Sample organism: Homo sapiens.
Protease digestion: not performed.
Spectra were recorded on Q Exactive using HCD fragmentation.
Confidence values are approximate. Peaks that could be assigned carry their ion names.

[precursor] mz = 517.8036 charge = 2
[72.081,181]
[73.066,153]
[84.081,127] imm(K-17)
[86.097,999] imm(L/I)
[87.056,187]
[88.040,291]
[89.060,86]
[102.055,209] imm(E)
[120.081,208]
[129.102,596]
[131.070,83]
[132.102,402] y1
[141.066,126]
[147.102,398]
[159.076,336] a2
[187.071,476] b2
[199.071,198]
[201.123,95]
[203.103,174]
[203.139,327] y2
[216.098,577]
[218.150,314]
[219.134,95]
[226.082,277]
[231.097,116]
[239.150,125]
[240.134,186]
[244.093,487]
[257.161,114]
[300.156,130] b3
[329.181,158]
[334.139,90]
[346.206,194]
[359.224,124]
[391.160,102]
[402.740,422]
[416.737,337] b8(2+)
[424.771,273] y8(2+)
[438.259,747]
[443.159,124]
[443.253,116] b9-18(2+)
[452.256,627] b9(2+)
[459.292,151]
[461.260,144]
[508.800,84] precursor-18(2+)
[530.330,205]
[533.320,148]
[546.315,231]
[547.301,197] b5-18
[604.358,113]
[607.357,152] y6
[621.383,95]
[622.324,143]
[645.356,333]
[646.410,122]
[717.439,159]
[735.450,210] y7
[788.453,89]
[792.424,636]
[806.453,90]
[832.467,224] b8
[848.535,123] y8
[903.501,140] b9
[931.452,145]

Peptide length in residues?
Residue count: 10.

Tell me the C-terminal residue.
Leucine or isoleucine, L/I.

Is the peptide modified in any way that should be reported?
No, nothing to report.

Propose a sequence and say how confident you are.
{"GELKHGPLAL": "99%"}
Probable second peptide in the scan: NEFDAIQKA, charge 2, m/z 518.26; its peaks: 218.150 -> y2, 244.093 -> b2, 346.206 -> y3, 391.160 -> b3, 459.292 -> y4, 530.330 -> y5, 645.356 -> y6, 792.424 -> y7